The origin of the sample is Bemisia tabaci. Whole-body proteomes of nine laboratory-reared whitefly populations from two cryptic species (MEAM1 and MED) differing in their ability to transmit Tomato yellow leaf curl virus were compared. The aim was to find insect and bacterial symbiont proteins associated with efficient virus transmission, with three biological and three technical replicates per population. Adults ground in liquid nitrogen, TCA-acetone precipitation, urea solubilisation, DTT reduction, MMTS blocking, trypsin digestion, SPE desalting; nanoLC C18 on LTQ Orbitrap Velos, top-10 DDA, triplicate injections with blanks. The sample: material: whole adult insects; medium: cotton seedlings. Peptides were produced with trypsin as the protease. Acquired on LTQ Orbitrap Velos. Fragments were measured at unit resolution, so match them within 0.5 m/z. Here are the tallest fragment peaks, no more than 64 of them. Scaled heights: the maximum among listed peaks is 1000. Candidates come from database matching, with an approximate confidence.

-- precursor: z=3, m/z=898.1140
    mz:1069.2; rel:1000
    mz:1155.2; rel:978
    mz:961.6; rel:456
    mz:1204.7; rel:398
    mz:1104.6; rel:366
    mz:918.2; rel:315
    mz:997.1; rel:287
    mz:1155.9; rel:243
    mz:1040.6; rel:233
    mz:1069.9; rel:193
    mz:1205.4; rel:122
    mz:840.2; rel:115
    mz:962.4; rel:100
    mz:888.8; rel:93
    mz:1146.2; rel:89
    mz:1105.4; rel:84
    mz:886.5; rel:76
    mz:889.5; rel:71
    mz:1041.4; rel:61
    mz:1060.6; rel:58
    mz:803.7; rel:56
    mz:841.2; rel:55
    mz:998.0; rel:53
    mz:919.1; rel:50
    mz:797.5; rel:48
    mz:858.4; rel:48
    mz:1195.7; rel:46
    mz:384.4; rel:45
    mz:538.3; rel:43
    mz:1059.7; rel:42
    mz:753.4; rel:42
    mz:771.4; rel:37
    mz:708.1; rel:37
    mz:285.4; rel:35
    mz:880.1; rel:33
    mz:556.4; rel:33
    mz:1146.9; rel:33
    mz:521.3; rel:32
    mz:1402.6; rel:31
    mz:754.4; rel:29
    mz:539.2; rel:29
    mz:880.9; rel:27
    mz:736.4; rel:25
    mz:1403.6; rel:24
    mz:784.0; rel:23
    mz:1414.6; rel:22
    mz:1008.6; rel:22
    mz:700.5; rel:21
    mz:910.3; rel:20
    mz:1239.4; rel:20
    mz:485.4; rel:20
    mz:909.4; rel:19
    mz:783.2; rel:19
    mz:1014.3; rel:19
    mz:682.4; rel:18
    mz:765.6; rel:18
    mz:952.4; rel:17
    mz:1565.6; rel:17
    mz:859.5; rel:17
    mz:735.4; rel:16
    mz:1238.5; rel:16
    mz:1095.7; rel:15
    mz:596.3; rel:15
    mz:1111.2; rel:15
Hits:
1. NGLVTAGSASGVC[Methylthio]DGAGAVVLASEDAVKK: 90%
Elemental formula: C111H190N32O41S2; Calculated mass: 2691.3208 Da; Cleavages seen: 12 of 28; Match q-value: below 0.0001; Order not fixed by the main ion series: N1-L3, C13-D14, G15-V19, V20-K29
Marked peaks: b6-H2O+ 538.3, b6+ 556.4, b8+ 700.5, y15++ 708.1, b9-H2O+ 753.4, b9+ 771.4, y17++ 840.2, b10+ 858.4, b10+ isotope 859.5, y18++ 889.5, y19++ 918.2, y20++ 961.6, y21++ 997.1, y22++ 1040.6, y10+ 1059.7, y23++ 1069.2, y24++ 1104.6, y25-H2O++ 1146.2, y25++ 1155.2, y26-H2O++ 1195.7, y26++ 1204.7, y15+ 1414.6